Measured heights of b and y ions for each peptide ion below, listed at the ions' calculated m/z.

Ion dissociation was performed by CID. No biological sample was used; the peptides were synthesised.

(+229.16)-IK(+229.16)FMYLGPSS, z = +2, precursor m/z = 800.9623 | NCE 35
  290.135		60 [y3]
  343.254		30 [b1]
  347.156		50 [y4]
  460.240		30 [y5]
  571.346		550 [b5²⁺]
  623.304		30 [y6]
  627.888		1000 [b6²⁺]
  656.399		580 [b7²⁺]
  700.512		70 [b2]
  704.925		60 [b8²⁺]
  748.441		570 [b9²⁺]
  847.581		70 [b3]
  978.621		170 [b4]
  1141.684		240 [b5]
  1254.768		230 [b6]
  1258.670		50 [y9]
  1311.790		220 [b7]

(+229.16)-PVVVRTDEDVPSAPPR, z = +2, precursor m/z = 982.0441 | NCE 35
  369.224		30 [y3]
  426.291		20 [b2]
  440.262		10 [y4]
  525.360		40 [b3]
  527.294		10 [y5]
  620.840		20 [b9²⁺]
  624.428		100 [b4]
  670.375		10 [b10²⁺]
  723.415		1000 [y7]
  762.417		20 [b12²⁺]
  780.529		20 [b5]
  838.442		70 [y8]
  846.462		20 [b14²⁺]
  894.988		20 [b15²⁺]
  967.484		100 [y9]
  996.604		190 [b7]
  1082.511		20 [y10]
  1125.646		50 [b8]
  1183.559		20 [y11]
  1240.673		820 [b9]
  1339.660		50 [y12]
  1523.827		10 [b12]
  1594.864		50 [b13]

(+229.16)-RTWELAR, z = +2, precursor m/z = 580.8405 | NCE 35
  175.119		250 [y1]
  246.156		30 [y2]
  337.685		20 [y5²⁺]
  359.240		880 [y3]
  386.271		220 [b1]
  388.208		30 [y6²⁺]
  401.724		140 [b4²⁺]
  458.266		250 [b5²⁺]
  487.319		30 [b2]
  488.283		70 [y4]
  493.785		320 [b6²⁺]
  673.398		80 [b3]
  674.362		180 [y5]
  775.410		490 [y6]
  802.441		1000 [b4]
  915.525		100 [b5]
  986.562		810 [b6]

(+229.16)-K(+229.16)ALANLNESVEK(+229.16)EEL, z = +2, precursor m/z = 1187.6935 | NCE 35
  587.428		300 [b1]
  656.903		40 [b8²⁺]
  658.465		180 [b2]
  700.419		10 [b9²⁺]
  747.445		250 [y4]
  771.549		280 [b3]
  802.422		10 [y12²⁺]
  814.475		70 [b11²⁺]
  842.586		190 [b4]
  858.964		110 [y13²⁺]
  876.488		190 [y5]
  956.629		250 [b5]
  975.556		60 [y6]
  993.104		550 [b12²⁺]
  1057.625		740 [b13²⁺]
  1062.588		250 [y7]
  1069.713		170 [b6]
  1122.146		1000 [b14²⁺]
  1305.674		160 [y9]
  1312.799		200 [b8]
  1399.831		80 [b9]
  1418.758		150 [y10]
  1498.899		130 [b10]
  1532.801		160 [y11]
  1603.838		190 [y12]
  1627.942		240 [b11]
  1716.922		100 [y13]
  1787.959		210 [y14]

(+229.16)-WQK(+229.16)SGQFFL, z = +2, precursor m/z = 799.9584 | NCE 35
  416.250		70 [b1]
  426.239		60 [y3]
  494.803		70 [b4²⁺]
  523.313		80 [b5²⁺]
  544.308		60 [b2]
  587.343		530 [b6²⁺]
  592.337		10 [y8²⁺]
  660.877		1000 [b7²⁺]
  698.351		10 [y6]
  734.411		710 [b8²⁺]
  901.566		50 [b3]
  988.598		30 [b4]
  1045.620		30 [b5]
  1055.609		90 [y7]
  1173.678		50 [b6]
  1183.667		90 [y8]
  1320.746		20 [b7]